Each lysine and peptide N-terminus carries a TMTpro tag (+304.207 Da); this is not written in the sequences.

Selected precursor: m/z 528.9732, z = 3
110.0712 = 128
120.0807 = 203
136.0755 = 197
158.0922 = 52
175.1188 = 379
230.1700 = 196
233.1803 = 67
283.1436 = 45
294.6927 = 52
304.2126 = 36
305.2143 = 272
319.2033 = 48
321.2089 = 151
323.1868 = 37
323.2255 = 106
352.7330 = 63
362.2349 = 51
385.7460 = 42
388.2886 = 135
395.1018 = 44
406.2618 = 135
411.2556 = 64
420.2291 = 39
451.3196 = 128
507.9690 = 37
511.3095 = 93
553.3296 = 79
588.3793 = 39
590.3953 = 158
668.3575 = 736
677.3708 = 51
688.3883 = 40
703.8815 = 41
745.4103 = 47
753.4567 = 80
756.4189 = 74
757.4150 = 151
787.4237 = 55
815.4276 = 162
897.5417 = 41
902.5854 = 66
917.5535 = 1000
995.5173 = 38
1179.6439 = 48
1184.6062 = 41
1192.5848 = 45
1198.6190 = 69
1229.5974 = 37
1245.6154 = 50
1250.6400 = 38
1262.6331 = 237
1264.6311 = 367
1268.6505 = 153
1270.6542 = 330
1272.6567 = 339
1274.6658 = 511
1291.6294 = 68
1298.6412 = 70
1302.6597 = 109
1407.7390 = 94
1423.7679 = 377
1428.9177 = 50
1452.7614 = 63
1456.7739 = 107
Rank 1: TFDFYKR
ID confidence: 0.99
PTMs: only the fixed ones
Elemental formula: C63[13C]14H115N13[15N]4O18
Calculated mass: 1583.8957 Da
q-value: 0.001
From protein: Large ribosomal subunit protein mL38 (Mrpl38, Q8K2M0)
Taxon: Mus musculus
Neutral mass: 1583.898 Da
Residues whose order the peaks leave open: none
Peaks accounted for: imm. F at 120.0807; imm. Y at 136.0755; y1-NH3 at 158.0922; y1 at 175.1188; y2²⁺ at 304.2126; cleaved tag at 305.2143; y3²⁺ at 385.7460; b1 at 406.2618; b2 at 553.3296; y2-NH3 at 590.3953; b3 at 668.3575; y3-NH3 at 753.4567; b4 at 815.4276; y4 at 917.5535; y6 at 1179.6439

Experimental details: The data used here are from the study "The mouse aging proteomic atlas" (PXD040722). The sample was obtained from Mus musculus. Experimental condition: strain: C57BL/6J; genotype: wild type; mixed in run: ages 6, 15, 24 and 30 months. enzyme=trypsin. Acquisition was done on Orbitrap Fusion Lumos.